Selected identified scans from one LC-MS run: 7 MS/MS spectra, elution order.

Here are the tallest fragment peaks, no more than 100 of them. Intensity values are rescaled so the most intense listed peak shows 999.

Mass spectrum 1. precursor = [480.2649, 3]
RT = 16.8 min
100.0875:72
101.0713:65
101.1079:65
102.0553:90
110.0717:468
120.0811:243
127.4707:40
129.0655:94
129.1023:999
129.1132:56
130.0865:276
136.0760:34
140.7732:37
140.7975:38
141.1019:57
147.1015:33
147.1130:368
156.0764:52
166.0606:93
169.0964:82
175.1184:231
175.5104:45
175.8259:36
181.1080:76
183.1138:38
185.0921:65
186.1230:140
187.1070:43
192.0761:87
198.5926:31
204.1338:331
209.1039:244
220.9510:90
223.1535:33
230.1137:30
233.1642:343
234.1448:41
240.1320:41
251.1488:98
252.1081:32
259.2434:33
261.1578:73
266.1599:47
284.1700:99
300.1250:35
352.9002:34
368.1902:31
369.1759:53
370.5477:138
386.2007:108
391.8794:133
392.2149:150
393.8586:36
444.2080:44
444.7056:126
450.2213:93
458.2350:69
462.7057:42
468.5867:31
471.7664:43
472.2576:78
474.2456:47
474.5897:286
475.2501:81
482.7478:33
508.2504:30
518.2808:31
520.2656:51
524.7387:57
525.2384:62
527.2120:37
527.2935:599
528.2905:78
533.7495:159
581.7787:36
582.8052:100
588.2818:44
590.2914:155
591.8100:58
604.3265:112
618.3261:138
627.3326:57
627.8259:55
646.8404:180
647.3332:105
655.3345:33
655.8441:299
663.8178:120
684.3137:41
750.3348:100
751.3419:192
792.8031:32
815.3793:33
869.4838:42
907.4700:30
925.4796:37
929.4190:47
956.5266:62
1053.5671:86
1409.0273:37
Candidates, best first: {"KGAEPSGGAARGPVGK": 0.99}
Calculated monoisotopic mass: 1437.7688 Da
Neutral mass: 1437.773 Da
Residues the ladder does not order: G7-G12, P13-V14
Fragment annotation: a1 (101.11) | imm(E) (102.06) | b3-18^2 (120.08) | y1-18 (129.10) | imm(R) (129.11) | y1-17 (130.09) | y1 (147.11) | b2-17 (169.10) | b4-17^2 (185.09) | b2 (186.12) | y2-17 (187.11) | y2 (204.13) | b3-17 (240.13) | b4-18 (368.19) | b4-17 (369.18) | b4 (386.20) | precursor-17^3 (474.59) | b11-18^2 (482.75) | y12-18^2 (518.28) | b12^2 (520.27) | y12^2 (527.29) | y13-18^2 (582.81) | y13^2 (591.81) | b14^2 (618.33) | y14^2 (627.33) | b15^2 (646.84) | y15-17^2 (647.33) | y15^2 (655.84) | y10 (869.48) | y11 (956.53) | y12 (1053.57)

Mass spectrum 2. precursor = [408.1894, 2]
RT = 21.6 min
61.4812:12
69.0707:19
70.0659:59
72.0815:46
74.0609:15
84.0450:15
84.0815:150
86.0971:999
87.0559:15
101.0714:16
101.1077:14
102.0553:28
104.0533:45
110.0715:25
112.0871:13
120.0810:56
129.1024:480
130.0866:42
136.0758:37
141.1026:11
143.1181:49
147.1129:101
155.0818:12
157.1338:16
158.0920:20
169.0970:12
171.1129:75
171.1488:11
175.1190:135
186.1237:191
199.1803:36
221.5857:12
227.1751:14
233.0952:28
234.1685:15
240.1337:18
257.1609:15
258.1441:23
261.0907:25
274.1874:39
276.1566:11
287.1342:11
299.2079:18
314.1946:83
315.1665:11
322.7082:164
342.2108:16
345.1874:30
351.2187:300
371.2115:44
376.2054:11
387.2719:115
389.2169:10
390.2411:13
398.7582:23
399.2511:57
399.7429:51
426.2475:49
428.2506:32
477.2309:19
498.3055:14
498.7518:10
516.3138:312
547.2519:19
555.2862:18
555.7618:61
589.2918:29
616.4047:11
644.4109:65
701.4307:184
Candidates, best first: {"MEEPGPR": 0.90}
Calculated monoisotopic mass: 814.3643 Da
Neutral mass: 814.364 Da
Residues the ladder does not order: M1-E2, P4-P6
Fragment annotation: imm(P) (70.07) | imm(E-18) (84.05) | imm(E) (102.06) | imm(M) (104.05) | imm(R-17) (112.09) | y1-17 (158.09) | y1 (175.12) | a2 (233.10) | b2 (261.09) | y4 (426.25) | y5 (555.29)

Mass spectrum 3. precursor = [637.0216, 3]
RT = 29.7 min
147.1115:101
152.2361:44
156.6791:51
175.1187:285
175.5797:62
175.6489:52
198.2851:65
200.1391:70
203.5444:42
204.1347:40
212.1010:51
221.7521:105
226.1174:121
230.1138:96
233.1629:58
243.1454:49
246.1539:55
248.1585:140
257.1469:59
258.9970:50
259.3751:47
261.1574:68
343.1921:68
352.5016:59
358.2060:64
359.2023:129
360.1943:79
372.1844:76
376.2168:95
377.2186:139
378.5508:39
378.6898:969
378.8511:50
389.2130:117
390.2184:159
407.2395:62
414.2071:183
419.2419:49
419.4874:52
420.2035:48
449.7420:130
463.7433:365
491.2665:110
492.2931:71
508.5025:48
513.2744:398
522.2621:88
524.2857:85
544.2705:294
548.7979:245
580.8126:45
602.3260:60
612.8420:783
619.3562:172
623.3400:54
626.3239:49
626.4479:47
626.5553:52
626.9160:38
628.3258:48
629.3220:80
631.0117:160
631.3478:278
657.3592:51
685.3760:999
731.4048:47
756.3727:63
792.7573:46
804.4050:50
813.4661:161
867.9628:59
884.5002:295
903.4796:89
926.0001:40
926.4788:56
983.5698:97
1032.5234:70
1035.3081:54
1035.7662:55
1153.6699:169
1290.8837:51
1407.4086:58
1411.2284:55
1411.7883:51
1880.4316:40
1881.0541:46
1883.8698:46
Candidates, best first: {"RRAEAGDAVVAKPGVWAR": 0.99}
Calculated monoisotopic mass: 1908.0442 Da
Neutral mass: 1908.043 Da
Residues the ladder does not order: R1-E4, A5-D7, P13-W16
Fragment annotation: y1 (175.12) | int. AK (200.14) | y2 (246.15) | b4^2 (257.15) | y6^2 (343.19) | b7^2 (378.69) | y7^2 (407.24) | b8^2 (414.21) | b9^2 (463.74) | y9^2 (492.29) | b10^2 (513.27) | b11^2 (548.80) | b12^2 (612.84) | b6-18 (623.34) | precursor-18^3 (631.01) | precursor-17^3 (631.35) | y6 (685.38) | b7 (756.37) | y7 (813.47) | b17^2 (867.96) | y8 (884.50) | b9 (926.48) | y9 (983.57) | y11 (1153.67)

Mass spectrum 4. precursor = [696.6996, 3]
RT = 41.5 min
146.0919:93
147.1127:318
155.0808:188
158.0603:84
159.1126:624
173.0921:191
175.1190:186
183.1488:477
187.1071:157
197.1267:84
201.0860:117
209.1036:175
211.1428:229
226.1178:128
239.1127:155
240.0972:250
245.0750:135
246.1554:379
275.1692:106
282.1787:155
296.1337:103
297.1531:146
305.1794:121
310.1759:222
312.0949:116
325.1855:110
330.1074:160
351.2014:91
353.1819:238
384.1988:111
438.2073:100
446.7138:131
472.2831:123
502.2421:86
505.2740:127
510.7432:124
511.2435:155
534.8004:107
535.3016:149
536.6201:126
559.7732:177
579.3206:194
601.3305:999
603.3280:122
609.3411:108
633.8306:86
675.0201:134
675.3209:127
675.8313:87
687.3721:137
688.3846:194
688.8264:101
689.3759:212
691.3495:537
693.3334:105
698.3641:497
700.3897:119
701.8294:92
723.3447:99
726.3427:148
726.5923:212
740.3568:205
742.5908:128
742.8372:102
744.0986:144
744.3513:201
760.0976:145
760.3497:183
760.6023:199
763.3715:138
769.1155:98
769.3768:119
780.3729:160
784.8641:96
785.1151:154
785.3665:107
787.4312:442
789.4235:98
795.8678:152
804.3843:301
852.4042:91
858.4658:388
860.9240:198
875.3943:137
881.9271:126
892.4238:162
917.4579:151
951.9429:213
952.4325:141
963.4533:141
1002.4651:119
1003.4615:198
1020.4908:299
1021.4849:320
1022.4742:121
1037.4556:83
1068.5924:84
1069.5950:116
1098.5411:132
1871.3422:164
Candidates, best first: {"QGVHAAGAAEAGPLASVPAQSAK": 0.90}
Calculated monoisotopic mass: 2087.0760 Da
Neutral mass: 2087.077 Da
Residues the ladder does not order: Q1-A9, P13-L14, P18-Q20, S21-A22
Fragment annotation: y1 (147.11) | int. AGP (226.12) | int. PLA (282.18) | int. PAQ (297.15) | y3 (305.18) | b10-17^2 (438.21) | b10^2 (446.71) | b12-17^2 (502.24) | b12^2 (510.74) | b12^2 isotope (511.24) | y11^2 (534.80) | y6 (601.33) | b8-17 (675.32) | y7 (700.39) | b9 (763.37) | y8 (787.43) | y18-18^2 (789.42) | y9 (858.47) | b10-17 (875.39) | b10 (892.42) | b11 (963.45) | b12-18 (1002.47) | b12-17 (1003.46) | b12 (1020.49) | y11 (1068.59)

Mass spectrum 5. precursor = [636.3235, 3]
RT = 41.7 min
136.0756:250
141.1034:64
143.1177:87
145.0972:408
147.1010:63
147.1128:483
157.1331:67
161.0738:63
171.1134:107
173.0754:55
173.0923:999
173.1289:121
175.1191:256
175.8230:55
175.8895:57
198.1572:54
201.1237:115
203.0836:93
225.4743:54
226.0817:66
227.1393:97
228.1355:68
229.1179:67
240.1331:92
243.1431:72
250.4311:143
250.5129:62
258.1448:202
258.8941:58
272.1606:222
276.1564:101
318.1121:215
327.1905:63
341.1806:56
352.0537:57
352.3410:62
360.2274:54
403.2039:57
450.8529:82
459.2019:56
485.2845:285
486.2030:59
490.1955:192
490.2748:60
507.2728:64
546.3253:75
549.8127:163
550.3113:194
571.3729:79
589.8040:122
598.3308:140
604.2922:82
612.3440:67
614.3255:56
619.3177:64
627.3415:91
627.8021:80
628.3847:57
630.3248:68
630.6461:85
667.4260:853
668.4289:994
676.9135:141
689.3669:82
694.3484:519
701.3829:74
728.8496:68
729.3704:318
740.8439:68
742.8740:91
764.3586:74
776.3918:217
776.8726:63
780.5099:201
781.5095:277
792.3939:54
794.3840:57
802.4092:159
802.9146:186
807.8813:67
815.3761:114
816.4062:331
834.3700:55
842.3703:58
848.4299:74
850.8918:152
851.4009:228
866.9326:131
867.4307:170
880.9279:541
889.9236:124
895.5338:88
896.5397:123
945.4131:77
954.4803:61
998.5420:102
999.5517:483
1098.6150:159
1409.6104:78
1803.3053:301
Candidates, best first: {"VVRGEGMPQYRNPFEK": 0.99}
Calculated monoisotopic mass: 1905.9520 Da
Neutral mass: 1905.949 Da
Residues the ladder does not order: V1-R3, G4-G6, P8-Q9, Y10-N12
Fragment annotation: imm(Y) (136.08) | y1 (147.11) | y2-18 (258.14) | y2 (276.16) | int. EGM (318.11) | y9^2 (589.80) | b6 (598.33) | precursor-18^3 (630.32) | precursor-17^3 (630.65) | b12^2 (694.35) | b7 (729.37) | b13^2 (742.87) | y13^2 (776.87) | b14^2 (816.41) | b15^2 (880.93) | b9 (954.48)
Looks chimeric with: TAVCDIPPRGLK/2 at m/z 635.35, with b2 (173.09) | b3 (272.16) | b5 (490.20) | y6 (667.43) | y7 (780.51) | y8 (895.53) | y9 (998.54)

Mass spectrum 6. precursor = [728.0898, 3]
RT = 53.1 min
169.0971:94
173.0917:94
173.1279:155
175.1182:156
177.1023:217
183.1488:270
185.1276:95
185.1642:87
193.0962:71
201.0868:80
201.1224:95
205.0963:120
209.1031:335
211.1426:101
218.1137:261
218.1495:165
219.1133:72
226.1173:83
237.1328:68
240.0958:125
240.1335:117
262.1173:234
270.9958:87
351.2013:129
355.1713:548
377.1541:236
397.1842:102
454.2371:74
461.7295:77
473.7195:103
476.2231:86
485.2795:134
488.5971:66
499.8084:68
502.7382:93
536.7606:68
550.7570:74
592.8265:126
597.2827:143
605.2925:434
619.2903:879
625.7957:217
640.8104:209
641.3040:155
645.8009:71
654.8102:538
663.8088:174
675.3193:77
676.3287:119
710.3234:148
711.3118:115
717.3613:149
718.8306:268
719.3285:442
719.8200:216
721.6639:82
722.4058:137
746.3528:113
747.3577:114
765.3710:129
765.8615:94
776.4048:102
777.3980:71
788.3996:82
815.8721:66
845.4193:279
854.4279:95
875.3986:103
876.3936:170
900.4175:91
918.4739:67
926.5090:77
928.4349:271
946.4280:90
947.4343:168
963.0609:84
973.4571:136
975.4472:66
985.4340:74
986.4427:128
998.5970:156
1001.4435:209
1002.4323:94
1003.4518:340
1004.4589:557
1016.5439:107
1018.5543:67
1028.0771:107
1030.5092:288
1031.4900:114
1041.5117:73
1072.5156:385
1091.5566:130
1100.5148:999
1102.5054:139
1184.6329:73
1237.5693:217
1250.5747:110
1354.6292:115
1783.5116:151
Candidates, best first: {"KEVFRPLKPAGEVDLTALAK": 0.90}
Calculated monoisotopic mass: 2181.2521 Da
Neutral mass: 2181.248 Da
Residues the ladder does not order: K1-E2, V3-K8, P9-A10, G11-A17
Fragment annotation: y2-17 (201.12) | y2 (218.15) | b2-18 (240.13) | b8^2 (499.81) | y12^2 (592.83) | precursor-17^3 (722.41) | b17^2 (926.51) | y18^2 (963.06) | b8 (998.60) | y10 (1016.54) | b19^2 (1018.55) | y12 (1184.63)

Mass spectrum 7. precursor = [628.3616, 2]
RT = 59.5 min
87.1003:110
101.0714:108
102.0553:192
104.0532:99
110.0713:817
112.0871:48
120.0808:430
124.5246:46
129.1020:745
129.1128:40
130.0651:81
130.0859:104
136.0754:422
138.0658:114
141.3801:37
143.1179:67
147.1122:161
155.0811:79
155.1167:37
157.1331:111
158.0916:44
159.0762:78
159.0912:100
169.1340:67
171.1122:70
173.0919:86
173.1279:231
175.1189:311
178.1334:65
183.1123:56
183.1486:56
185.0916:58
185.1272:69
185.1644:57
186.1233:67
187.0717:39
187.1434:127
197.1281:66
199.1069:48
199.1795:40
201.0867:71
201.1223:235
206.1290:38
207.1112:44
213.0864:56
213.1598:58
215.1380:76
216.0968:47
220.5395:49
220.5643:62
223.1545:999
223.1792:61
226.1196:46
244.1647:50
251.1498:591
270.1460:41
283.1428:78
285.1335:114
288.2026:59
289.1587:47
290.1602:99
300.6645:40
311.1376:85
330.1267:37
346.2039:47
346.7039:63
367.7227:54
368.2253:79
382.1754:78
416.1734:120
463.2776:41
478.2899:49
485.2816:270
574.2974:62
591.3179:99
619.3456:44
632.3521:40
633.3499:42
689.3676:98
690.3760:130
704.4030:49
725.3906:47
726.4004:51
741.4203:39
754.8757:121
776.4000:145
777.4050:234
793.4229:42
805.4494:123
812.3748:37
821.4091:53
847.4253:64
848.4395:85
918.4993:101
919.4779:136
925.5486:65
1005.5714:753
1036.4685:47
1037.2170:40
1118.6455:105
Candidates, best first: {"HISLTLPATFR": 0.99}
Calculated monoisotopic mass: 1254.7085 Da
Neutral mass: 1254.709 Da
Residues the ladder does not order: S3-L4, P7-F10
Fragment annotation: imm(H) (110.07) | imm(R-17) (112.09) | imm(F) (120.08) | imm(R) (129.11) | y1-17 (158.09) | y1 (175.12) | a2 (223.15) | b2 (251.15) | y5-17 (574.30) | y5 (591.32) | precursor-18^2 (619.35) | y6 (704.40) | y7 (805.45) | y9 (1005.57) | y10 (1118.65)

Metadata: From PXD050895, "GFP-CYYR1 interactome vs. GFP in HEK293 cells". Source organism: Homo sapiens. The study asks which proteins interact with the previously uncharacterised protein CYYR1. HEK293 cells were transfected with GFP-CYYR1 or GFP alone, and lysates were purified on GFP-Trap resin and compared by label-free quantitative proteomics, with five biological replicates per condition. Recorded for this sample: strain: HEK293; material: cell lysate; extract: GFP-Trap affinity pull-down. Digestion protease: trypsin. MS/MS on Q Exactive HF-X, fragmentation by HCD.